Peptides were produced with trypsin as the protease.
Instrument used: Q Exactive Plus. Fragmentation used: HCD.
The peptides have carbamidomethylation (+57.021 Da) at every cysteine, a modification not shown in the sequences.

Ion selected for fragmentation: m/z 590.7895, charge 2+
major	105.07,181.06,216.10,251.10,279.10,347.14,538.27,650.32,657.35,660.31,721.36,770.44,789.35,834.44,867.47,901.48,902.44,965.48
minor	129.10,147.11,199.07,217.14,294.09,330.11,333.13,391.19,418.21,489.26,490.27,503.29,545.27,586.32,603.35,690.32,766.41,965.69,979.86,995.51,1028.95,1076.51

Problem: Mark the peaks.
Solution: y1 (147.11), y4 (503.29), y5 (650.32), y6 (721.36), y7 (834.44), y8 (965.48), b2 (216.10), b3 (347.14), y1-H2O (129.10), y5-CH4SO (586.32), y6-CH4SO (657.35), y7-CH4SO (770.44), y8-CH4SO (901.48), y9-NH3 (1076.51), y9-H2O^2 (538.27), b2-NH3 (199.07), b3-NH3 (330.11), int. AM(ox)N (333.13)

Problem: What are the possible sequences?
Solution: SQMLAM(ox)NIEK (0.99)

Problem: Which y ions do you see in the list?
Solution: y1, y4, y5, y6, y7 and y8.

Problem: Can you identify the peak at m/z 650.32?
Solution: The peak at m/z 650.32 belongs to y5, i.e. the last 5 residues (MNIEK), charge 1+.

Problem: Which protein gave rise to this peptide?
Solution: Eukaryotic translation initiation factor 3 subunit E (EIF3E, P60228), residues 415 to 424.